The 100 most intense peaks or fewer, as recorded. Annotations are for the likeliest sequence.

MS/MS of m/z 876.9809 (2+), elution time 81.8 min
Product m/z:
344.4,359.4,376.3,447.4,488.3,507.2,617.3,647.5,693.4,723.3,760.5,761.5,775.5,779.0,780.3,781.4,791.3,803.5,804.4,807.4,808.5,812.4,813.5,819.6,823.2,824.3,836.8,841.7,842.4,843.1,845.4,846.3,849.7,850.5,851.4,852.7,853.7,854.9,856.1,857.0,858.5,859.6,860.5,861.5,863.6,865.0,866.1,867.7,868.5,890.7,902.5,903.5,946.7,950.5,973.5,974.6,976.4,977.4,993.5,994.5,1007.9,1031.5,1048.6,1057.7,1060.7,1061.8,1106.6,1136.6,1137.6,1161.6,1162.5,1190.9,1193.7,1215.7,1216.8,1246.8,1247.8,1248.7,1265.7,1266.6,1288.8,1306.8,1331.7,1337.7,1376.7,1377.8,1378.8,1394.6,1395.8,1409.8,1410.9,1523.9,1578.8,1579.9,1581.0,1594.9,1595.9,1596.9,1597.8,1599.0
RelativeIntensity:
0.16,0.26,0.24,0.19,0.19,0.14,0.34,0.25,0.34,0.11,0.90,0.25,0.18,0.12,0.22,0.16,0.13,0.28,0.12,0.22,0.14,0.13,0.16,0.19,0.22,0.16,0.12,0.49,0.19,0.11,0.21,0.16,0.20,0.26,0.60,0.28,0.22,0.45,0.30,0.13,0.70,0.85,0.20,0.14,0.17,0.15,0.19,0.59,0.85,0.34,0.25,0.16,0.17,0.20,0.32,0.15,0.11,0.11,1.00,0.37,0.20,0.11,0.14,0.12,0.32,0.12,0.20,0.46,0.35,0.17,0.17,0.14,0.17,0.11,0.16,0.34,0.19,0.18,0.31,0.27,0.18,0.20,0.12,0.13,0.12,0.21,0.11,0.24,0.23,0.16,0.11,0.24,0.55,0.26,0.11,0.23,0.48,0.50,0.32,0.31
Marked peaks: 344.4 = b(1); 376.3 = y(1); 447.4 = y(2); 507.2 = b(2); 647.5 = y(4); 693.4 = b(4); 760.5 = y(5); 761.5 = y(5) isotope; 807.4 = b(5); 808.5 = b(5) isotope; 850.5 = a(6); 867.7 = prec-H2O++; 946.7 = y(7); 993.5 = b(7); 994.5 = b(7) isotope; 1060.7 = y(8); 1061.8 = y(8) isotope; 1106.6 = b(8); 1193.7 = b(9); 1246.8 = y(10); 1247.8 = y(10) isotope; 1306.8 = b(10); 1377.8 = b(11); 1378.8 = b(11) isotope; 1409.8 = y(11); 1410.9 = y(11) isotope
Top candidate: [TMT6plex]-NYGENADLSLAK[TMT6plex], probability 99%
PTMs: a TMT 6/10/11-plex tag on the N-terminus and a TMT 6/10/11-plex tag on K12
Formula: C71[13C]8H127N17[15N]2O25
Theoretical neutral mass: 1751.9460 Da
Precursor error: +0.7 ppm
Matched intensity: 29%
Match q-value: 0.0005
Protein match: [F-actin]-monooxygenase MICAL2 (MICAL2, O94851)
Order not shown by the fragments: G3-E4, A6-D7

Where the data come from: Sample species: Homo sapiens. Experimental condition: material: GFP-trap pulldown from cultured cells; treatment: GFP-trap pull-down; method: TMT 10plex, high-pH fractionated, SPS-MS3, Proteome Discoverer result file. Peptides were produced with trypsin as the protease. Frag. method: CID. Fragment masses are of low resolution, good to about 0.5 m/z.